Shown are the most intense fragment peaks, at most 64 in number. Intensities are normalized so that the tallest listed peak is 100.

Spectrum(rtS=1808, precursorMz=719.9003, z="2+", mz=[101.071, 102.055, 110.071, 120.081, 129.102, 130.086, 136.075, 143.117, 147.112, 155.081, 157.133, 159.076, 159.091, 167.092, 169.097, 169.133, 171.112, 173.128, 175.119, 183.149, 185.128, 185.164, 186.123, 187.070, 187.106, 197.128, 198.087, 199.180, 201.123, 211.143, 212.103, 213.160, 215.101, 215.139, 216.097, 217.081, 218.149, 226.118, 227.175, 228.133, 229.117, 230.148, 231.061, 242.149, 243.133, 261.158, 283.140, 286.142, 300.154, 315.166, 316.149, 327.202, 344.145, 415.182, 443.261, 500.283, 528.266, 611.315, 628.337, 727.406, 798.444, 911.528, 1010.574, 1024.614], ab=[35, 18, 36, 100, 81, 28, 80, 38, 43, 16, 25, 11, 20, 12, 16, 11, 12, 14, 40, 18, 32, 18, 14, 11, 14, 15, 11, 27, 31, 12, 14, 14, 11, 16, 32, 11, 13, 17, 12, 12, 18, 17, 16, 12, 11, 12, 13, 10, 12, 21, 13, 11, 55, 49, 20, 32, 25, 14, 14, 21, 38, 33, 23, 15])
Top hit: DDLALIAVQGPQAK
P(correct): 99%
Not ruled out: -
Molecular formula: C63H107N17O21 | Monoisotopic mass: 1437.7827 Da | Precursor error: +2.3 ppm | Bond coverage: 11 of 13
Identified fragments:
y1-H2O+	129.102
b3+	344.145
b4+	415.182
y1+	147.112
y8+	798.444
Imm-Q	101.071
y9+	911.528
y5+	500.283
y2-NH3+	201.123
y1-NH3+	130.086
b5+	528.266
y7+	727.406
y4+	443.261
b2+	231.061
y10+	1024.614
y6-NH3+	611.315
y6+	628.337
int. QGP	283.140
a3+	316.149
y2+	218.149
int. DLA	300.154

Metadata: Proteins were cut into peptides with trypsin. Tandem mass spectra were obtained on Q Exactive HF by means of HCD fragmentation.